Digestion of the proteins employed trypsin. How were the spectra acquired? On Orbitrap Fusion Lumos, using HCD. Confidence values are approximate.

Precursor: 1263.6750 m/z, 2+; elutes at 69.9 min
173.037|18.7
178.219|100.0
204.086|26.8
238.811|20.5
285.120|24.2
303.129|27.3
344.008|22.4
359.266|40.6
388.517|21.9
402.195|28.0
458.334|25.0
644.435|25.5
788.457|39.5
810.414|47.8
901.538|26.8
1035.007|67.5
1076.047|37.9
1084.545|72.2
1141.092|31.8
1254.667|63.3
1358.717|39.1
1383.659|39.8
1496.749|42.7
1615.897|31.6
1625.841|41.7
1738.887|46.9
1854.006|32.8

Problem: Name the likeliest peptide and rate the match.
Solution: SNTVASLHTEKNTLELSNEVIVK - almost certain, 99%

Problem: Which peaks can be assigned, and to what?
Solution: 359.266 y3; 458.334 y4; 788.457 y7; 901.538 y8; 1615.897 y14; 1854.006 y16; 303.129 b3; 402.195 b4; 810.414 b8; 1383.659 b13; 1496.749 b14; 1625.841 b15; 1738.887 b16; 1035.007 b19++; 1084.545 b20++; 1141.092 b21++; 285.120 b3-H2O; 1076.047 b20-NH3++; 1254.667 parent-H2O++

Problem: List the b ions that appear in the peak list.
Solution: b3, b4, b8, b13, b14, b15, b16, b19, b20 and b21.

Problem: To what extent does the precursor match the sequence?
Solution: Compared with the calculated m/z (1263.6741), the error amounts to +0.7 ppm.